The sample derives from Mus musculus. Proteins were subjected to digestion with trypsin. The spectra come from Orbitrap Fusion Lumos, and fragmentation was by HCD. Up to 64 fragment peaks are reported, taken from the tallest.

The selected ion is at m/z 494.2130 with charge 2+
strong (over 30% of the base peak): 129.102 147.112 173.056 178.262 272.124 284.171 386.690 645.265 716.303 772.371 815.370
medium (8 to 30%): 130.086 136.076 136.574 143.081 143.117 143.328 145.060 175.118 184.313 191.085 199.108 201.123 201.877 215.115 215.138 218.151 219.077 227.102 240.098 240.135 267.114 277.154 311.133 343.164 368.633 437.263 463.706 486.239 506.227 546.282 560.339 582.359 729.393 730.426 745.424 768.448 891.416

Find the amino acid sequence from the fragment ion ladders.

The neutral mass of the precursor (m/z 494.2130, 2+) is 986.411 Da.

Beginning at water plus a proton (19.018), read the y ions from the C-terminus:
y1 147.112: +128.094 = K
y2 284.171: +137.059 = H
y(n) 645.265: +361.094 = an unassigned stretch
y(n) 716.303: +71.038 = A
y(n) 815.370: +99.067 = V
The last y ion falls 172.05 short of MH+, which corresponds to maybe D + G; order not shown

b ladder from the N-terminus, baseline proton = 1.007:
b(n) 173.056: +172.049 = maybe D + G; order not shown
b(n) 272.124: +99.068 = V
b(n) 343.164: +71.040 = A

These steps get as far as [172.049]VA[361.094]HK, leaving the gaps open.

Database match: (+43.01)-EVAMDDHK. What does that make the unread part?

(+43.01)-E weighs 172.048, for the gap of 172.049.
MDD weighs 361.094, for the gap of 361.094.
Peptide mass: 986.413 Da (calculated).

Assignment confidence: very likely, 90%
Peak annotations:
129.102,y(1)-18
130.086,y(1)-17
145.060,a(1)
147.112,y(1)
173.056,b(1)
272.124,b(2)
284.171,y(2)
343.164,b(3)
645.265,y(5)
716.303,y(6)
815.370,y(7)